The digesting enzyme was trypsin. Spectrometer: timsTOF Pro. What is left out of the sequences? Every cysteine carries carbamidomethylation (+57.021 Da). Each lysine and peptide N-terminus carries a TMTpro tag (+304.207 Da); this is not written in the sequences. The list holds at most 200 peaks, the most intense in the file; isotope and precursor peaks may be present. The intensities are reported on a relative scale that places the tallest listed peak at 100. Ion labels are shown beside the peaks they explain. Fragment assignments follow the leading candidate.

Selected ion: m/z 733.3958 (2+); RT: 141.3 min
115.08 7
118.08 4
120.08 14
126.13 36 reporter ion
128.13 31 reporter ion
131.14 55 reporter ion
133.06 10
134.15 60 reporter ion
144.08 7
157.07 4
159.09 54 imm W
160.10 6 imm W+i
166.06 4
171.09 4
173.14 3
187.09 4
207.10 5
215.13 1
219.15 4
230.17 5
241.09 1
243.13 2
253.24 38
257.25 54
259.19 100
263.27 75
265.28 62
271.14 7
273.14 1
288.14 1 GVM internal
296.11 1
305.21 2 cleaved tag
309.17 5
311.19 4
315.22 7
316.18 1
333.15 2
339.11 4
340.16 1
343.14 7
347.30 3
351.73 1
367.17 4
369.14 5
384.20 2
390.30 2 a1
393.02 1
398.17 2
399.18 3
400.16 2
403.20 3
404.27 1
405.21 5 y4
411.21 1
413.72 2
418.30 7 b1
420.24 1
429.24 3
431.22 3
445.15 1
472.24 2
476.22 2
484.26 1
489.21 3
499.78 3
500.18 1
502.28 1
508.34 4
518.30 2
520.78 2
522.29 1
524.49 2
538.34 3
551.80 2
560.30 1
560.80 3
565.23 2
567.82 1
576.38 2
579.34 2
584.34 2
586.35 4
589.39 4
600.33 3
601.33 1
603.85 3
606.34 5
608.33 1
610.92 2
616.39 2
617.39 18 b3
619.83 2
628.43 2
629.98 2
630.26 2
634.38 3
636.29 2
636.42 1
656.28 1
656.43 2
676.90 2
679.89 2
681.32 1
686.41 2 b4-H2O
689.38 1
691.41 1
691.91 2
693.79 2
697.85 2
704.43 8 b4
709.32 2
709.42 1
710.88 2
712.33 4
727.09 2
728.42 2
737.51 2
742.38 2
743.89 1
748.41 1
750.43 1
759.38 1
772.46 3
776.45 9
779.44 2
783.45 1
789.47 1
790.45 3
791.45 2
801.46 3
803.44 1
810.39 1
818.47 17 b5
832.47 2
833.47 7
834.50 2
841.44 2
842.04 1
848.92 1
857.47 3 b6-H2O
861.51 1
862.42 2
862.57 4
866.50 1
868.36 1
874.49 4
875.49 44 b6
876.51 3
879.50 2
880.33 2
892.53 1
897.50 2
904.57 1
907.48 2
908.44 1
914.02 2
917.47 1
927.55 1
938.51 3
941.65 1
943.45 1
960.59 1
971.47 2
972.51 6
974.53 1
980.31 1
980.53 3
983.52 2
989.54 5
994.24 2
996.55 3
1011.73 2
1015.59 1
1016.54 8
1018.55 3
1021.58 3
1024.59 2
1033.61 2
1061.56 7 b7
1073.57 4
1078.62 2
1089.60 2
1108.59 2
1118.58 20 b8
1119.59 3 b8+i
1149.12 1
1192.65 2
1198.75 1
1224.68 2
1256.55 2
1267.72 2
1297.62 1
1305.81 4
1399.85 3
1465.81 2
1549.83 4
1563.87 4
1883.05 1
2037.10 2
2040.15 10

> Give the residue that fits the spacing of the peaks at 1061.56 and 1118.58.
Difference 57.02, in line with glycine (G) (residue mass 57.02).

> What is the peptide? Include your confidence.
LAQSNGWGVMV, probability 99%